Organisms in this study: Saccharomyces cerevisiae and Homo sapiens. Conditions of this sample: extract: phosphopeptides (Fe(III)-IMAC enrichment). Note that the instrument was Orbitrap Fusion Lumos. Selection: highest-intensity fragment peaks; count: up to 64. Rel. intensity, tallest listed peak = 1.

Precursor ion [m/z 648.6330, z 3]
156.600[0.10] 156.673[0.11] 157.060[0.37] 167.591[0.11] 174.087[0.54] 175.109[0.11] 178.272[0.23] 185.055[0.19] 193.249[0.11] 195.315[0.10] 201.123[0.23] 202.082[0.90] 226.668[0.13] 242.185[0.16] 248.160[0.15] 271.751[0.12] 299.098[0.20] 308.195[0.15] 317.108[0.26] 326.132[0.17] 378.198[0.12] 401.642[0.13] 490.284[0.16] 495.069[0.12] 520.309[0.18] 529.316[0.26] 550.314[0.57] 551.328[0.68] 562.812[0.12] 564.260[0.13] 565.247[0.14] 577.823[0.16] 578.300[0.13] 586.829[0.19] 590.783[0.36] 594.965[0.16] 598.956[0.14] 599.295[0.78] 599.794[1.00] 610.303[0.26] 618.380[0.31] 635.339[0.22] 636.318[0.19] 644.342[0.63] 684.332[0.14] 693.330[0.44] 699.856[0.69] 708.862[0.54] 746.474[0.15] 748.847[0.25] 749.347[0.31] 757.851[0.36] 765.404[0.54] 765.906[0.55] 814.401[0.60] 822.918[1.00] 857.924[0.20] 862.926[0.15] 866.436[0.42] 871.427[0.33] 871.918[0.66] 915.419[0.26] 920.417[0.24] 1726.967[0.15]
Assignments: y2 (248.160) | y4 (490.284) | y5 (618.380) | y6 (746.474) | y9 2+ (578.300) | y11 2+ (693.330) | y12 2+ (757.851) | y15 2+ (915.419) | b2 (202.082) | b3 (317.108) | y9-H3PO4 2+ (529.316) | y10-H3PO4 2+ (586.829) | y11-H3PO4 2+ (644.342) | y12-H3PO4 2+ (708.862) | y12-H2O 2+ (748.847) | y13-H3PO4 2+ (765.404) | y14-H3PO4 2+ (822.918) | y15-H3PO4 2+ (866.436) | b2-NH3 (185.055) | b3-H2O (299.098) | a2 (174.087) | internal LK (242.185) | y12-H2O 2+ isotope (749.347) | y13-H3PO4 2+ isotope (765.906)
Assignment: NSDLEDDES[+79.9663]LKKELTK (0.99)
Mods: phosphorylation on S9; Chemical formula: C77H131N20O36P; Theoretical neutral mass: 1942.8772 Da; Mass error: -0.0 ppm; Bonds covered: 10 of 15; Precursor neutral mass: 1942.877 Da